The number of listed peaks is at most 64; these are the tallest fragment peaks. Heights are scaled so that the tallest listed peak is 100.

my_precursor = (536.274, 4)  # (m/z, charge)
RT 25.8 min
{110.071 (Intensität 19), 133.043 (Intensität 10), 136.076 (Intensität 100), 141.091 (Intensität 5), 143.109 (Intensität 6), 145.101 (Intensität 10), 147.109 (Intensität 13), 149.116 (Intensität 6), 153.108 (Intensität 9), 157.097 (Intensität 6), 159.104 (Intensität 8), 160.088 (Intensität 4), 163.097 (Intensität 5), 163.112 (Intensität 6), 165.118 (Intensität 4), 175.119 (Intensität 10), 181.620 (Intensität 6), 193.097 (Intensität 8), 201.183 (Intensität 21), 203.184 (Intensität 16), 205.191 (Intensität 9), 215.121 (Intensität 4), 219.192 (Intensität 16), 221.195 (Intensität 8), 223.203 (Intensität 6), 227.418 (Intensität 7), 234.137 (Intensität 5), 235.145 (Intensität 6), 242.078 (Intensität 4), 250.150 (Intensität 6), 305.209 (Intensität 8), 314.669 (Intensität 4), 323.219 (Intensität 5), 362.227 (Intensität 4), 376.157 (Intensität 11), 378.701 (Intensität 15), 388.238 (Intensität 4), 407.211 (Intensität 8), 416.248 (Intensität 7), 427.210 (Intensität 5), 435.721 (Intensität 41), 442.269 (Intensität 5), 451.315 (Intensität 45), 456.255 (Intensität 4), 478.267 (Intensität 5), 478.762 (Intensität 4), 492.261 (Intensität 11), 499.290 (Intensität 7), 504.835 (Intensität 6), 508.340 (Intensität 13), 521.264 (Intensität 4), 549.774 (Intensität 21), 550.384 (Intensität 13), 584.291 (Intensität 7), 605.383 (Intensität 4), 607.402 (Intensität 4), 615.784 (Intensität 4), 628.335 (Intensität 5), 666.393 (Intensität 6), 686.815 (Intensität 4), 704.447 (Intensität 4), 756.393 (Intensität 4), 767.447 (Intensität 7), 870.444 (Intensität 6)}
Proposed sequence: (+304.21)-H(+57.02)EQNIDC(+57.02)GGGYVK(+304.21), fair, 70%; else (+304.21)-HE(+57.02)QNIDC(+57.02)GGGYVK(+304.21), speculative, 20%
Localization is not certain.
Neutral mass: 2141.067 Da
Explained peaks, taking the likeliest candidate: 451.315 = y1 | 550.384 = y2 | 499.290 = b1 | 250.150 = b1 2+ | 628.335 = b2 | 314.669 = b2 2+ | 756.393 = b3 | 378.701 = b3 2+ | 870.444 = b4 | 435.721 = b4 2+ | 492.261 = b5 2+ | 549.774 = b6 2+ | 686.815 = b9 2+ | 427.210 = b4-NH3 2+ | 110.071 = H immonium | 133.043 = C(cam) immonium | 136.076 = Y immonium | 305.209 = tag ion

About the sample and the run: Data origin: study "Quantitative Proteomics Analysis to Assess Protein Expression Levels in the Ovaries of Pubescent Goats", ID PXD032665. Sample organism: Capra hircus. Conditions of this sample: strain: Anhui white goat; material: ovary; itraq mix: prepubertal and pubertal ovaries. The digest was prepared with trypsin. Instrument = Q Exactive HF.